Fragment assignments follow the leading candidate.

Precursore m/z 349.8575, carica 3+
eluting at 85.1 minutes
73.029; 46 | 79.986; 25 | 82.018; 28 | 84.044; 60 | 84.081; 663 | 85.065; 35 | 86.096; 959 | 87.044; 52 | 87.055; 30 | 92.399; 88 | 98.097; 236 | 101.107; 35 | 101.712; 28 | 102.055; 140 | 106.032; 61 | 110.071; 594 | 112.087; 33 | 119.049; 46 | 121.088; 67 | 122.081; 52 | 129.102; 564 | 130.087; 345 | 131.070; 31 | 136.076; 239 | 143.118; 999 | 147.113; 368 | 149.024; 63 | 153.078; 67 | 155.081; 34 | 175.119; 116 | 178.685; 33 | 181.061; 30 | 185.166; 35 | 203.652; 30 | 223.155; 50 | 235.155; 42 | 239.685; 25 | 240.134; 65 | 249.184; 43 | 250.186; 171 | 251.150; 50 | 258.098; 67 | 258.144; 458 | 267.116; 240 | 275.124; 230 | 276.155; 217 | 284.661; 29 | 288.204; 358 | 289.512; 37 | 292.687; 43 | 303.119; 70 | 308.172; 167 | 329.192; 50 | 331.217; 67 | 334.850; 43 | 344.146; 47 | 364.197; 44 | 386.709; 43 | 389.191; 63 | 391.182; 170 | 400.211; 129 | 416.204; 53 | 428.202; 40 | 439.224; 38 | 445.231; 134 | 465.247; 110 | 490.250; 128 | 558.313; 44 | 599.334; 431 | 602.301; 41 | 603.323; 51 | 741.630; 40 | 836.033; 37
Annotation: 147.113 [y1] | 276.155 [y2] | 391.182 [y3] | 490.250 [y4] | 308.172 [b2] | 445.231 [b3] | 558.313 [b4] | 329.192 [b5++] | 386.709 [b6++] | 129.102 [y1-H2O] | 130.087 [y1-NH3] | 258.144 [y2-H2O] | 143.118 [a1] | 223.155 [internal-HL-CO] | 251.150 [internal-HL] | 275.124 [internal-HH] | 344.146 [internal-VDE] | 465.247 [internal-HLVD] | 84.044 [Imm-E-H2O] | 84.081 [Imm-K-NH3] | 86.096 [Imm-L/I] | 101.107 [Imm-K] | 102.055 [Imm-E] | 110.071 [Imm-H]
Candidate sequences:
- (cam)-LHHLVDEK (prob. 35%)
- LH(cam)HLVDEK (prob. 25%)
- LHH(cam)LVDEK (prob. 10%)
Same sequence; the site is what is uncertain.

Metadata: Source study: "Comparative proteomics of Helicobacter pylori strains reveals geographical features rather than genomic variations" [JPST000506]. Recorded for this sample: organism: Helicobacter pylori. The digest was prepared with trypsin.